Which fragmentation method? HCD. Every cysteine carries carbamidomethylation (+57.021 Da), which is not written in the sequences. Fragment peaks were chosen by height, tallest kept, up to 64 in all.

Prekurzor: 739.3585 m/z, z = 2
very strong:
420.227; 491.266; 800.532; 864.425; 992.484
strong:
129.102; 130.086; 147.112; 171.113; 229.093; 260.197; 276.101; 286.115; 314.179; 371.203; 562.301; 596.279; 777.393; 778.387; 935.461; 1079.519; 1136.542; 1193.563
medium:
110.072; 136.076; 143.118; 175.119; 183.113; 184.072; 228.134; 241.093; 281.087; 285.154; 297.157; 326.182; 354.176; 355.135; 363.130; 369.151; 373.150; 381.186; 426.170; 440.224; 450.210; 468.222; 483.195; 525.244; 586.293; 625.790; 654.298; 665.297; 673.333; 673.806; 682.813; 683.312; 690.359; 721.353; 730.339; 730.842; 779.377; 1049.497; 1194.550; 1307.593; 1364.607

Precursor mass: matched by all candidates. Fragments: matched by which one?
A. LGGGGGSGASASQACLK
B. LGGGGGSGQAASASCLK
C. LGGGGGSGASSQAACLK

C, that is, LGGGGGSGASSQAACLK. b and y ions with a match: 19 for A, 16 for B and 21 for C.

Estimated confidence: very high, 99%
Labelled peaks: y1 at 147.11 | y2 at 260.20 | y3 at 420.23 | y4 at 491.27 | y5 at 562.30 | y6 at 690.36 | y7 at 777.39 | y8 at 864.43 | y9 at 935.46 | y10 at 992.48 | y11 at 1079.52 | y12 at 1136.54 | y13 at 1193.56 | y14^2 at 625.79 | y15 at 1307.59 | y15^2 at 654.30 | y16 at 1364.61 | y16^2 at 682.81 | b2 at 171.11 | b3 at 228.13 | b4 at 285.15 | y1-H2O at 129.10 | y1-NH3 at 130.09 | y6-NH3 at 673.33 | y16-H2O^2 at 673.81 | b6-H2O at 381.19 | b7-H2O at 468.22 | b8-H2O at 525.24 | b9-H2O at 596.28 | b10-H2O at 683.31 | a2 at 143.12 | precursor-H2O^2 at 730.34 | precursor-NH3^2 at 730.84 | int GGGG at 229.09